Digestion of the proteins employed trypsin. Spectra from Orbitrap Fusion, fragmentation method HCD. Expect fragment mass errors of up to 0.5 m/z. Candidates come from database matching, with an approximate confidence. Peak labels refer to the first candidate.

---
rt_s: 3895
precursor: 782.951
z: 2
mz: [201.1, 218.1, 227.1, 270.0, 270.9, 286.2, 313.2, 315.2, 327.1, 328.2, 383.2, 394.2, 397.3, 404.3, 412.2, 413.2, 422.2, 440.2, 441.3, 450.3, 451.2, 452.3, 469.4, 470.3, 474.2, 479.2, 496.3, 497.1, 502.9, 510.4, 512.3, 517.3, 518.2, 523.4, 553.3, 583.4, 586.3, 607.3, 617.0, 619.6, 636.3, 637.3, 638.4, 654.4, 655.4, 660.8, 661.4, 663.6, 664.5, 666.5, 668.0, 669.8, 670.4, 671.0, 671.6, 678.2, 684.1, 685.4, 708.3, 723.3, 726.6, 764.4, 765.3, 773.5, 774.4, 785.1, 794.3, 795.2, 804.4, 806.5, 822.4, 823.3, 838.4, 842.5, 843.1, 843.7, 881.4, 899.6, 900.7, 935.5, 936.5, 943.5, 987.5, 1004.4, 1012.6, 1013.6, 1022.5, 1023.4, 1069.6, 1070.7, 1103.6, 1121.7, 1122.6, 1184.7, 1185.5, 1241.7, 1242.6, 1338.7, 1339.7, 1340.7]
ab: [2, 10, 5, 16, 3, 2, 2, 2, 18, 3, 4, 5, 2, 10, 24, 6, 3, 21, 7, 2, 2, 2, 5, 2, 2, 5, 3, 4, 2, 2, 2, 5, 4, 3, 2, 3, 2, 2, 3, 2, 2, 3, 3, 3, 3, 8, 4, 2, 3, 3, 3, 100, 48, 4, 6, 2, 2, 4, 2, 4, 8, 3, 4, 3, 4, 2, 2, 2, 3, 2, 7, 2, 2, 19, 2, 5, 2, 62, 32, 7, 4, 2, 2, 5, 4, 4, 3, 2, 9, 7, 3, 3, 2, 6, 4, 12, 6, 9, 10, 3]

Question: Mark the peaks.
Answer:
| m/z | ion |
|---|---|
| 218.1 | y2 +AK |
| 404.3 | y4 +SV |
| 517.3 | y5 +I |
| 842.5 | y8 +PEV |
| 899.6 | y9 +G |
| 1012.6 | y10 +I |
| 1069.6 | y11 +G |
| 1184.7 | y12 +D |
| 1241.7 | y13 +G |
| 1338.7 | y14 +P |
| 669.8 | y14++ |
| 726.6 | y15++ +L |
| 227.1 | b2 +LL |
| 496.3 | b5 +PGD |
| 553.3 | b6 +G |
| 666.5 | b7 +I |
| 881.4 | y9-H2O |
| 900.7 | y9 iso1 |
| 1013.6 | y10 iso1 |
| 1070.7 | y11 iso1 |
| 1185.5 | y12 iso1 |
| 1242.6 | y13 iso1 |

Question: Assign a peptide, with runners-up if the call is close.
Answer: LLPGDGIGPEVISVAK
How sure: 0.99

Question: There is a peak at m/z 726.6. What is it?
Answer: Peak m/z 726.6 -> y15++: the last 15 residues (LPGDGIGPEVISVAK), charge 2+.

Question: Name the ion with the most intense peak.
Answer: For m/z 669.8, the assignment is y14++: the last 14 residues (PGDGIGPEVISVAK), charge 2+.

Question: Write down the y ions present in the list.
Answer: y2, y4, y5, y8, y9, y10, y11, y12, y13, y14 and y15.